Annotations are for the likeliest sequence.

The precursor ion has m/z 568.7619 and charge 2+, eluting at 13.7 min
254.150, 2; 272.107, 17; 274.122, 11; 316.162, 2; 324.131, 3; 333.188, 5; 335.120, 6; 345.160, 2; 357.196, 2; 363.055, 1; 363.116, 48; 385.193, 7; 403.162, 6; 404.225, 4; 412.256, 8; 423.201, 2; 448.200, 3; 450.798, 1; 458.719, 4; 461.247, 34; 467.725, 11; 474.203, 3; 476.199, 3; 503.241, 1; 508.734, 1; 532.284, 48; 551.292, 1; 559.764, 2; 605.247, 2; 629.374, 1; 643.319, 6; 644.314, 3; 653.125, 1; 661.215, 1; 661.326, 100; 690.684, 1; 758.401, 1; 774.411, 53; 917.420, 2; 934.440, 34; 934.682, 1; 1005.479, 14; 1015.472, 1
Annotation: y3 +TGR (333.188), y4 +A (404.225), y5 +G (461.247), y6 +A (532.284), y7 +E (661.326), y8 +I (774.411), y9 +C(cam) (934.440), y9++ (467.725), y10 +A (1005.479), y10++ (503.241), b3 +MAC(cam) (363.116), b4 +I (476.199), b5 +E (605.247), y3-NH3 (316.162), y7-H2O (643.319), y9-NH3 (917.420), y9-H2O++ (458.719), a3 (335.120), C(cam)I internal (274.122), AC(cam)I internal (345.160), C(cam)IE internal (403.162), AC(cam)IE internal (474.203)
Sequences that fit:
1) MAC(cam)IEAGATGR (confident, 99%)
Formula: C44H77N15O16S2
Error: -1.9 ppm
Intensity explained: 87%
Bond coverage: 8 of 10
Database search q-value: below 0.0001
Protein's organism: Myxococcus xanthus
Residues whose order the peaks leave open: T9-R11

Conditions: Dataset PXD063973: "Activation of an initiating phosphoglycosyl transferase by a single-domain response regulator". Organism(s): Myxococcus xanthus DK 1622. Sample details: strain: DK1622 background; material: cells. The protease used was trypsin. Spectra were recorded on Orbitrap Exploris 480 using HCD fragmentation.